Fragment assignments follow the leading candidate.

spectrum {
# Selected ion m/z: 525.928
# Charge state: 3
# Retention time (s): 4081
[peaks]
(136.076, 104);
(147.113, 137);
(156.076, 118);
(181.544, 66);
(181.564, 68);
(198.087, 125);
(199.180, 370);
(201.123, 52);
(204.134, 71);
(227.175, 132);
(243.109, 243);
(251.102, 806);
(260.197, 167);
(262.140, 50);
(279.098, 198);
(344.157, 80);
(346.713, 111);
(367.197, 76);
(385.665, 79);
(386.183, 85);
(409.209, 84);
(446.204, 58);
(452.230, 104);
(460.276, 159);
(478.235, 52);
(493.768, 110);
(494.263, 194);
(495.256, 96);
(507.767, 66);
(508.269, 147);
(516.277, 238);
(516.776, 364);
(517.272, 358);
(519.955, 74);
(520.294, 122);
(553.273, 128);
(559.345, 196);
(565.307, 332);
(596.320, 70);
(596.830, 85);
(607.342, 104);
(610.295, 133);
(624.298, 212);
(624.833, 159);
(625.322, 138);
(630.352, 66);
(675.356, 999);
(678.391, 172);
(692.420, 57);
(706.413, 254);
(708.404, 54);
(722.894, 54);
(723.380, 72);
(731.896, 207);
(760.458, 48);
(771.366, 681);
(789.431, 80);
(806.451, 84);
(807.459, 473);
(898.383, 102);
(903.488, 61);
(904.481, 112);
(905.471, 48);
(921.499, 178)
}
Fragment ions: 136.08 immonium Y | 385.67 b7^2+ | 452.23 y3 | 553.27 b5 | 565.31 y4 | 610.30 b6 | 678.39 y5 | 789.43 y6-NH3 | 806.45 y6 | 898.38 b8
Call: H[Carbamidomethyl]SSLAGC[Carbamidomethyl]QIINYR
Match confidence: 0.20
Other contenders: [Carbamidomethyl]-HSSLAGC[Carbamidomethyl]QIINYR 0.15
Precursor neutral mass: 1574.762 Da

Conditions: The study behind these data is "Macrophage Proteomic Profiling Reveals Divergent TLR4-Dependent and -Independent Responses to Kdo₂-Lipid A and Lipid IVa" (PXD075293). The sample originates from Mus musculus. The sample: strain: immortalized bone-marrow-derived macrophages (iBMDM); material: cells; genotype: wild type; treatment: Pam3CSK4 priming then transfected Kdo2-lipid A (double stimulation); time: 6 h priming then 24 h transfection. Digestion of the proteins employed trypsin. MS/MS on LTQ Orbitrap Elite, fragmentation by HCD.